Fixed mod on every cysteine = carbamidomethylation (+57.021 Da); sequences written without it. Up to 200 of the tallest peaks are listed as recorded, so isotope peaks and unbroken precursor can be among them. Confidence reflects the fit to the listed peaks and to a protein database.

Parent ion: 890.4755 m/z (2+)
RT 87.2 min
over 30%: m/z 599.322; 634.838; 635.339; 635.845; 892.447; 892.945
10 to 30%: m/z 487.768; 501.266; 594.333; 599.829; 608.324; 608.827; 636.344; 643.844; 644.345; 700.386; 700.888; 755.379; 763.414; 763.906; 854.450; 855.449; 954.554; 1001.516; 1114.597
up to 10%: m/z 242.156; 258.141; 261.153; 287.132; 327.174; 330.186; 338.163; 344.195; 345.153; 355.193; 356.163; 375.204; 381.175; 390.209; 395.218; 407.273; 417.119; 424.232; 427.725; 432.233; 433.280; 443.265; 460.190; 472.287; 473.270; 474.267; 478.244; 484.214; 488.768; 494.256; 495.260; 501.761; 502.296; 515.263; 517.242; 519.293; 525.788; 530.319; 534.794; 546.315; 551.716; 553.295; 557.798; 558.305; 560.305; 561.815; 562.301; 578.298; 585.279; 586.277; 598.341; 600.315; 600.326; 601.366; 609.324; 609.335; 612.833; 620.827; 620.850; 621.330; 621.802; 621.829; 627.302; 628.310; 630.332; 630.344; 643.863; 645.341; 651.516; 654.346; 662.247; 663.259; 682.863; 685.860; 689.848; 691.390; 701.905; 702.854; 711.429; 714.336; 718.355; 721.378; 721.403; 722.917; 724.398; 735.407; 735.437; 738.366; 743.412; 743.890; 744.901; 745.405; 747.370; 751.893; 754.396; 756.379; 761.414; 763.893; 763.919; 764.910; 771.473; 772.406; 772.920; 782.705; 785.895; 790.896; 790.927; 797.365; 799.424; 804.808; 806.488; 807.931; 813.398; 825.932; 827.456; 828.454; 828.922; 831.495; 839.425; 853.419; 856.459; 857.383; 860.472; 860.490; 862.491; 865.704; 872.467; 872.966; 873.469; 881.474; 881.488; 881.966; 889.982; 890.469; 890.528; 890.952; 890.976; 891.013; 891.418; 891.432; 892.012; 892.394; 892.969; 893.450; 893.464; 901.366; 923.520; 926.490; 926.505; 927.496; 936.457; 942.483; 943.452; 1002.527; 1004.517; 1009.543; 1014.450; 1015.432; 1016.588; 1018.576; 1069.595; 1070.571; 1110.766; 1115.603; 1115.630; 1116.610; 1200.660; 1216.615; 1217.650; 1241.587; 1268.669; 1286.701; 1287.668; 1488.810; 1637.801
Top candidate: FAHGTAGLVFLTALSGAF
Confidence in the match: 0.99
Error: +0.5 ppm
Bond coverage: 10 of 17
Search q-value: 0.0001
Source protein: Heme A synthase COX15 (COX15, Q7KZN9)
Location: 263-280
Organism: Homo sapiens
Observed mass: 1778.936 Da
Order not shown by the fragments: F1-A6, G7-L8, S15-G16
Identified fragments: 381.18: y4, 494.26: y5, 926.49: y9, 585.28: b6, 755.38: b8, 854.45: b9, 427.73: b9^2+, 1001.52: b10, 501.27: b10^2+, 1114.60: b11, 557.80: b11^2+, 608.32: b12^2+, 643.84: b13^2+, 700.39: b14^2+, 772.41: b16^2+, 807.93: b17^2+, 761.41: y8-H2O, 338.16: b3-H2O, 599.32: b12-H2O^2+, 1268.67: b13-H2O, 634.84: b13-H2O^2+, 691.39: b14-H2O^2+, 763.41: b16-H2O^2+, 881.47: parent-H2O^2+, 890.47: parent^2+, 258.14: int LSG, 287.13: int GTAG, 495.26: y5 isotope, 558.31: b11^2+ isotope, 586.28: b6 isotope, 599.83: b12-H2O^2+ isotope, 600.33: b12-H2O^2+ 2nd isotope, 608.83: b12^2+ isotope, 609.32: b12^2+ 2nd isotope, 635.34: b13-H2O^2+ isotope, 635.85: b13-H2O^2+ 2nd isotope, 636.34: b13-H2O^2+ 3rd isotope, 644.35: b13^2+ isotope, 700.89: b14^2+ isotope, 756.38: b8 isotope, 763.92: b16-H2O^2+ isotope, 855.45: b9 isotope, 856.46: b9 2nd isotope, 890.98: parent^2+ isotope, 1002.53: b10 isotope, 1115.60: b11 isotope, 1116.61: b11 2nd isotope

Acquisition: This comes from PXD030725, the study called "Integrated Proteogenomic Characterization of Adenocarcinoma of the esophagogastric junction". The analysed material came from Homo sapiens. Conditions of this sample: material: esophagogastric junction tissue. The protease here was trypsin. Note that the instrument was autoflex.